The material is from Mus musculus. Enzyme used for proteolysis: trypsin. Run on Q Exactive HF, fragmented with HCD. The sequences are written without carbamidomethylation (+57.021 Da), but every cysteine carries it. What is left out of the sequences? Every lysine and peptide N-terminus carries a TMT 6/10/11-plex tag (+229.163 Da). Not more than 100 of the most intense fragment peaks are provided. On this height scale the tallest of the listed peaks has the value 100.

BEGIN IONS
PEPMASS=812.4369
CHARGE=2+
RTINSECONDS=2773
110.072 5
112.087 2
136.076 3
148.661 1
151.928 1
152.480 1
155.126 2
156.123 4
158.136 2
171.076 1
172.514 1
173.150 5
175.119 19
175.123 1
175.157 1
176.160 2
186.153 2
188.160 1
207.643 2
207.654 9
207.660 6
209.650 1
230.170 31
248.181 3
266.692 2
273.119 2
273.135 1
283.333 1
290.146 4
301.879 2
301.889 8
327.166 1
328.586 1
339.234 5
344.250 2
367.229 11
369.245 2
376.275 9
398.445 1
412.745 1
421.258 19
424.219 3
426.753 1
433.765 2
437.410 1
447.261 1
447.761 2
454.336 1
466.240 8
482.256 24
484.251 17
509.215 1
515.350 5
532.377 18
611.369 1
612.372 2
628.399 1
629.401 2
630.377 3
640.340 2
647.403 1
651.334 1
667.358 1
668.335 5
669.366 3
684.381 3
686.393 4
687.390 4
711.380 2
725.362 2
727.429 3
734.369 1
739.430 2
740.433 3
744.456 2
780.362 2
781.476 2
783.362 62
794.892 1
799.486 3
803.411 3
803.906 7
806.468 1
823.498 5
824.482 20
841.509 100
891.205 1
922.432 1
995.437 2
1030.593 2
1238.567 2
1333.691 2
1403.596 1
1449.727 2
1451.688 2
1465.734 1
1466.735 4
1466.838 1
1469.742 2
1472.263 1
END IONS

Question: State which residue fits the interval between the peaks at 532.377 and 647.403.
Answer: Difference 115.026, in line with aspartate (D) (residue mass 115.027).

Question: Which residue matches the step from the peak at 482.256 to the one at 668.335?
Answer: The gap amounts to 186.079; the matching residue is tryptophan (W) at residue mass 186.079.

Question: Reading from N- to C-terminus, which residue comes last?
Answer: K, lysine.

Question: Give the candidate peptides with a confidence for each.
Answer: {"HDWDPPDRK": "very strong"}

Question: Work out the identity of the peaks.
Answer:
376.275 → y1
532.377 → y2
647.403 → y3
744.456 → y4
841.509 → y5
421.258 → y5 2+
367.229 → b1
482.256 → b2
668.335 → b3
783.362 → b4
515.350 → y2-NH3
630.377 → y3-NH3
727.429 → y4-NH3
823.498 → y5-H2O
824.482 → y5-NH3
412.745 → y5-NH3 2+
339.234 → a1
640.340 → a3
466.240 → int(PPDR)
110.072 → imm(H)
112.087 → imm(R-NH3)
230.170 → intact tag